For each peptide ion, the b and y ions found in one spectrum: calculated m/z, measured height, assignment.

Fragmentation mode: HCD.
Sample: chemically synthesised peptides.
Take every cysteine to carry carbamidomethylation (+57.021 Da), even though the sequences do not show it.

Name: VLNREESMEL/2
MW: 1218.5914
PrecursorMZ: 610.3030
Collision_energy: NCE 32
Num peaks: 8
132.10 42 y1
213.16 15 b2
612.35 12 b5
741.39 30 b6
828.42 100 b7
959.46 86 b8
1007.45 36 y8
1088.50 60 b9

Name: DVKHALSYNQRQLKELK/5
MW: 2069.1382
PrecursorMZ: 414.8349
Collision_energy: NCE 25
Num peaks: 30
147.11 16 y1
215.10 11 b2
240.63 26 b4^2
260.20 24 y2
276.15 10 b5^2
332.69 9 b6^2
376.21 7 b7^2
386.23 2 y9^3
389.24 10 y3
438.23 5 b11^3
440.59 8 y10^3
469.60 100 y11^3
480.26 14 b4
480.92 21 b12^3
507.29 48 y12^3
517.33 6 y4
518.61 8 b13^3
521.82 5 y8^2
530.97 20 y13^3
551.29 14 b5
561.31 6 b14^3
576.66 26 y14^3
578.84 15 y9^2
604.32 3 b15^3
619.35 5 y15^3
660.38 10 y10^2
703.89 33 y11^2
720.87 10 b12^2
760.43 3 y12^2
777.41 4 b13^2

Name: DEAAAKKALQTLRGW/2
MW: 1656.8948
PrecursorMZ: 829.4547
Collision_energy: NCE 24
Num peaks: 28
245.08 11 b2
316.11 32 b3
387.15 41 b4
418.22 14 y3
458.19 41 b5
531.30 8 y4
536.82 4 y9^2
586.28 9 b6
600.86 23 y10^2
632.35 21 y5
636.38 27 y11^2
671.90 29 y12^2
698.90 79 b13^2
707.42 79 y13^2
714.38 41 b7
727.41 19 b14^2
760.41 28 y6
771.94 100 y14^2
785.42 27 b8
873.49 34 y7
898.50 21 b9
944.53 77 y8
1026.56 12 b10
1072.63 68 y9
1127.61 5 b11
1200.72 18 y10
1240.69 4 b12
1271.76 8 y11

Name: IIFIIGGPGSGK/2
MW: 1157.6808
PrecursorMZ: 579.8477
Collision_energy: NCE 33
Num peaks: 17
147.11 10 y1
204.13 6 y2
227.18 82 b2
291.17 6 y3
336.69 3 y8^2
348.19 1 y4
374.24 62 b3
393.23 1 y9^2
445.24 28 y5
487.33 12 b4
502.26 28 y6
523.31 7 y11^2
559.28 100 y7
672.37 98 y8
785.45 34 y9
932.52 89 y10
1045.60 6 y11

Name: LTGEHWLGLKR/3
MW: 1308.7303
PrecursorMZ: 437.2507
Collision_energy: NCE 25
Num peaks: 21
175.12 3 y1
215.14 10 b2
237.16 1 y4^2
293.71 1 y5^2
303.21 1 y2
362.67 1 b6^2
386.75 2 y6^2
401.20 1 b4
416.30 1 y3
419.22 1 b7^2
455.27 15 y7^2
473.32 9 y4
519.80 3 y8^2
538.26 1 b5
548.31 84 y9^2
586.40 7 y5
598.83 100 y10^2
724.34 2 b6
772.48 7 y6
894.45 1 b8
909.54 1 y7

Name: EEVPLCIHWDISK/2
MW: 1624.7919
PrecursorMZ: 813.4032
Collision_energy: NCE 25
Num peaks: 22
147.11 1 y1
234.14 6 y2
259.09 23 b2
347.23 4 y3
358.16 9 b3
462.26 2 y4
529.76 1 y8^2
634.83 100 y10^2
648.34 4 y5
684.36 25 y11^2
728.33 1 b6
748.88 1 y12^2
785.39 9 y6
841.41 3 b7
898.48 5 y7
978.47 1 b8
1058.51 6 y8
1164.55 1 b9
1171.59 3 y9
1268.65 41 y10
1279.58 2 b10
1392.66 1 b11

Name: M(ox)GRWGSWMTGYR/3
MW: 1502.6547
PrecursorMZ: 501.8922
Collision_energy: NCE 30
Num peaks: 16
175.12 14 y1
248.63 3 y4^2
314.15 6 y5^2
338.18 33 y2
361.17 2 b3
395.20 32 y3
407.19 9 y6^2
439.19 7 b7^2
496.25 100 y4
604.27 7 b5
627.29 61 y5
678.82 10 y11^2
691.30 22 b6
813.37 15 y6
877.38 25 b7
1008.42 2 b8

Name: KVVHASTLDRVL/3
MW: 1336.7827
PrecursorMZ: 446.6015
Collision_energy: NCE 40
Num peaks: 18
132.10 11 y1
228.17 3 b2
231.17 5 y2
232.65 48 b4^2
268.17 5 b5^2
311.69 4 b6^2
327.24 12 b3
387.27 73 y3
464.30 39 b4
476.27 5 b9^2
502.30 81 y4
506.28 33 y9^2
615.38 78 y5
716.43 65 y6
723.41 2 b7
803.46 100 y7
874.50 76 y8
1011.56 9 y9

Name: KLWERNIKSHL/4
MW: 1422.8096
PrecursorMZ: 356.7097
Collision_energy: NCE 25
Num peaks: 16
132.10 34 y1
269.16 7 y2
289.84 2 y7^3
356.19 29 y3
356.88 4 b8^3
357.21 34 b5^2
394.88 19 y9^3
414.23 7 b6^2
431.58 16 b10^3
432.58 100 y10^3
434.26 5 y7^2
470.77 2 b7^2
484.29 6 y4
498.78 24 y8^2
591.82 51 y9^2
827.45 4 b6

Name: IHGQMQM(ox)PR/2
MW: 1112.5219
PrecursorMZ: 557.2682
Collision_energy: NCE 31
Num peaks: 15
175.12 2 y1
251.15 62 b2
272.17 5 y2
308.17 9 b3
419.21 3 y3
436.23 3 b4
500.73 100 y8^2
547.27 5 y4
567.27 2 b5
678.31 9 y5
695.33 2 b6
806.36 9 y6
842.36 2 b7
863.39 86 y7
1000.45 3 y8

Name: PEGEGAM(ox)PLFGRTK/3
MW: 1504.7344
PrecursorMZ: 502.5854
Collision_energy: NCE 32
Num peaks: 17
147.11 21 y1
227.10 22 b2
284.12 7 b3
409.75 33 y7^2
413.17 9 b4
461.28 27 y4
470.19 5 b5
483.27 7 y8^2
541.23 57 b6
547.29 6 y10^2
608.35 100 y5
611.82 5 y11^2
640.33 22 y12^2
688.26 35 b7
704.85 15 y13^2
721.44 12 y6
818.49 74 y7